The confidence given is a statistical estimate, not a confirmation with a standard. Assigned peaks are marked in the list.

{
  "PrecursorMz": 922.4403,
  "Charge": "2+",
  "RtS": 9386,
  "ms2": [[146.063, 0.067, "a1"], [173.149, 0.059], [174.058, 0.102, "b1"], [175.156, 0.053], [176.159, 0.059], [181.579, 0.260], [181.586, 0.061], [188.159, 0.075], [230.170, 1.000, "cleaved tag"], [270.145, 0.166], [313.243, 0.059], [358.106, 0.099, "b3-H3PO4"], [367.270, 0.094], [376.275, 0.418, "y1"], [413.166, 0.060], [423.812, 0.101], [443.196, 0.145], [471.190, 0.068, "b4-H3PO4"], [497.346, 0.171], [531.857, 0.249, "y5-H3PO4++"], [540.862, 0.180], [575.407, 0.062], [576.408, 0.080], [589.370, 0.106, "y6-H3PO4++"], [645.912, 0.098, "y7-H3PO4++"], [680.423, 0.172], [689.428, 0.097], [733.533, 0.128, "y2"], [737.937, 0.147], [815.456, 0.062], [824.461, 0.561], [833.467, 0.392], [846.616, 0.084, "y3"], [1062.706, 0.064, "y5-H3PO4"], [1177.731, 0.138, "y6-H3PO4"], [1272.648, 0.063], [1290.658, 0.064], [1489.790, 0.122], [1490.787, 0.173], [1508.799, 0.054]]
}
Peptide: [Acetyl]-MDS[Phospho]LDS[Phospho]FIK[TMT6plex]K[TMT6plex] (confidence 99%)
Modifications: acetylation on the N-terminus, phosphorylation on S3, phosphorylation on S6, a TMT 6/10/11-plex tag on K9 and a TMT 6/10/11-plex tag on K10
Molecular formula: C70[13C]8H130N14[15N]2O28P2S
Calculated mass: 1842.8646 Da
Mass error: +0.8 ppm
Intensity explained: 42%
Bonds covered: 4 of 9
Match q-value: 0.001
Protein match: Pre-mRNA-splicing factor 18 (PF3D7_0922700, Q8I2S9)
Protein positions: 1-10

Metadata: Source species: Plasmodium falciparum 3D7. The sample: strain: 3D7 DiCre PP7-HA:loxP; material: schizonts (saponin-lysed parasite pellet); medium: RPMI 1640 with Albumax II in human erythrocytes; extract: SMOAC phosphopeptide enrichment, basic reversed-phase fractionation; tmt channels: vehicle (DMSO) vs rapamycin-induced PP7 disruption, 5 each; fraction: fraction 4. Proteins were subjected to digestion with trypsin. Instrument used: Orbitrap Eclipse. Fragmentation used: HCD.